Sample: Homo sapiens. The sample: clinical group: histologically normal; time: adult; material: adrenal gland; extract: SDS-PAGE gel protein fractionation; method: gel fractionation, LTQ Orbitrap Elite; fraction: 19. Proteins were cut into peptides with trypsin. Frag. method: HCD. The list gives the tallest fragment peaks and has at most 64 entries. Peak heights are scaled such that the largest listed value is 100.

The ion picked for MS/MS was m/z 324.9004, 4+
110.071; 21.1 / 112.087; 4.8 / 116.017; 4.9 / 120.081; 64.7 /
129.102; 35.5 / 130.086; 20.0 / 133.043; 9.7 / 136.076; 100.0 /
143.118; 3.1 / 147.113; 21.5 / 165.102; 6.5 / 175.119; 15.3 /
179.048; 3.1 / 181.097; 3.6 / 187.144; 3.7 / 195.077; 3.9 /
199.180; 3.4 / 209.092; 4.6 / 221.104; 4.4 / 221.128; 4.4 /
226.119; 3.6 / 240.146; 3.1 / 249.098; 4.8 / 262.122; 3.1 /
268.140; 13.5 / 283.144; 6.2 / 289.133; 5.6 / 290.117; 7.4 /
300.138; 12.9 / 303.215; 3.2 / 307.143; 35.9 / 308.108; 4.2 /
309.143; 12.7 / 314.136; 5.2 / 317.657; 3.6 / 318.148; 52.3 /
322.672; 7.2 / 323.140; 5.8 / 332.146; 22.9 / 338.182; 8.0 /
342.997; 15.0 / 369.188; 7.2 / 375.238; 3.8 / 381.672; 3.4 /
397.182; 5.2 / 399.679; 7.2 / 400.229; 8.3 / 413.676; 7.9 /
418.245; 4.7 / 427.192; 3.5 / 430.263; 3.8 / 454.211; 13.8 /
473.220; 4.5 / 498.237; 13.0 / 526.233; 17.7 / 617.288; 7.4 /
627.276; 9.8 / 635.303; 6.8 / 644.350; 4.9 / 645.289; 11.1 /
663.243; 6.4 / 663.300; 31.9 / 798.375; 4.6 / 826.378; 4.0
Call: QREEHYFC[Carbamidomethyl]K [99%]
PTMs: carbamidomethylation on C8; Chemical formula: C56H81N17O17S; Mass error: +0.6 ppm; Matched intensity: 55%; Bonds covered: 4 of 8; Source protein: ADP-ribose glycohydrolase MACROD1 (MACROD1, Q9BQ69); Order not fixed by the main ion series: Q1-H5
Peak assignments:
ion	m/z
H immonium	110.07
R-NH3 immonium	112.09
F immonium	120.08
y1-H2O	129.10
y1-NH3	130.09
C(cam) immonium	133.04
Y immonium	136.08
y1	147.11
b2-NH3	268.14
y2-H2O	289.13
y2-NH3	290.12
y2	307.14
internal FC[Carbamidomethyl]	308.11
y4++	309.14
b5-NH3++	332.15
b3-NH3	397.18
b6-NH3++	413.68
y3	454.21
b4-NH3	526.23